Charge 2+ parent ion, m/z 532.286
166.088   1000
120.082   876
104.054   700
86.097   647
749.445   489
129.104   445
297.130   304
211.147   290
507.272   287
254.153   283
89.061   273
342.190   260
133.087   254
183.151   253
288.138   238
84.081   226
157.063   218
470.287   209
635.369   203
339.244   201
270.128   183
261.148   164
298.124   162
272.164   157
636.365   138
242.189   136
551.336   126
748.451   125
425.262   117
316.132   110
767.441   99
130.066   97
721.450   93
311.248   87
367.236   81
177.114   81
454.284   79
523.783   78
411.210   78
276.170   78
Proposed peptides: {"EWLKPIMF": 0.99}
Modified residues: none
Molecular formula: C53H78N10O11S
Bond coverage: 5 of 7
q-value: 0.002
Assigned peaks: [(84.081, "imm K-NH3"), (86.097, "imm L/I"), (104.054, "imm M"), (120.082, "imm F"), (166.088, "y1+"), (183.151, "int. PI-CO"), (211.147, "int. PI"), (242.189, "int. LK"), (288.138, "a2+"), (297.130, "y2+"), (298.124, "b2-H2O+"), (316.132, "b2+"), (339.244, "int. LKP"), (342.190, "int. PIM"), (411.210, "b3-H2O+"), (470.287, "int. KPIM"), (507.272, "y4+"), (523.783, "precursor-NH3++"), (635.369, "y5+"), (636.365, "b5-H2O+"), (748.451, "y6+"), (749.445, "b6-H2O+"), (767.441, "b6+")]

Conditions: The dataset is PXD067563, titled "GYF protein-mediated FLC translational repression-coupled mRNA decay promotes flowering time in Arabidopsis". Derived from Arabidopsis thaliana. The sample: material: seedlings; time: 1 week old; genotype: wild type; treatment: GFP-Trap pull-down; extract: GFP-Trap immunoprecipitate, on-bead digest. The protease used was trypsin. MS/MS on Orbitrap Eclipse, fragmentation by HCD.